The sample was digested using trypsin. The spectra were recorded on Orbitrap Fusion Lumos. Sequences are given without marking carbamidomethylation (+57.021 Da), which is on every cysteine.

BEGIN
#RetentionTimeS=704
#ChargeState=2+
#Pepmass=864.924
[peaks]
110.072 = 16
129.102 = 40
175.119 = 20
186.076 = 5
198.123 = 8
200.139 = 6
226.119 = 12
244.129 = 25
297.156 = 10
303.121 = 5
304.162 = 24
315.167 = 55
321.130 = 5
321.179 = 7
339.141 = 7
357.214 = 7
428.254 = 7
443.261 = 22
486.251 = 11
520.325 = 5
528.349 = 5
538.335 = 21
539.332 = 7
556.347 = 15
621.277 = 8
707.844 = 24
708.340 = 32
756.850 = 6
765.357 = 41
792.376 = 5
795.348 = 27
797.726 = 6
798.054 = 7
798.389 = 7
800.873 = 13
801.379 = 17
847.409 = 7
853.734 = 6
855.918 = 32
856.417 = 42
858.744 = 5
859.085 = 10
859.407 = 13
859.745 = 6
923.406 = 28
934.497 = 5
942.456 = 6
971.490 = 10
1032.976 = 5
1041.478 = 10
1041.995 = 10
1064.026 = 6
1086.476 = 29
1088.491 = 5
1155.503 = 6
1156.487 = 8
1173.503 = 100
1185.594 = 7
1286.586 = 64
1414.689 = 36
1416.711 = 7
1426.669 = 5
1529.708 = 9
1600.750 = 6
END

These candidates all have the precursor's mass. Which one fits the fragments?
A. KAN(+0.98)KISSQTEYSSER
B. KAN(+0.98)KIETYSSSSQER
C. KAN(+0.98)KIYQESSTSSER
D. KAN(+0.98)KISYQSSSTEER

(D)

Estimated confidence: near certain, 99%
What each peak is:
175.119 → y1
200.139 → b2
244.129 → internal N(+0.98)K
297.156 → b3-18
304.162 → y2
315.167 → b3
357.214 → internal N(+0.98)KI
428.254 → internal AN(+0.98)KI
443.261 → b4
528.349 → a5
538.335 → b5-18
556.347 → b5
707.844 → y12^2
708.340 → y12^2 iso1
756.850 → y13-17^2
765.357 → y13^2
795.348 → y7
800.873 → y14^2
801.379 → y14^2 iso1
855.918 → prec-18^2
856.417 → prec-17^2
923.406 → y8
934.497 → b8
1086.476 → y9
1173.503 → y10
1286.586 → y11
1414.689 → y12
1529.708 → y13
1600.750 → y14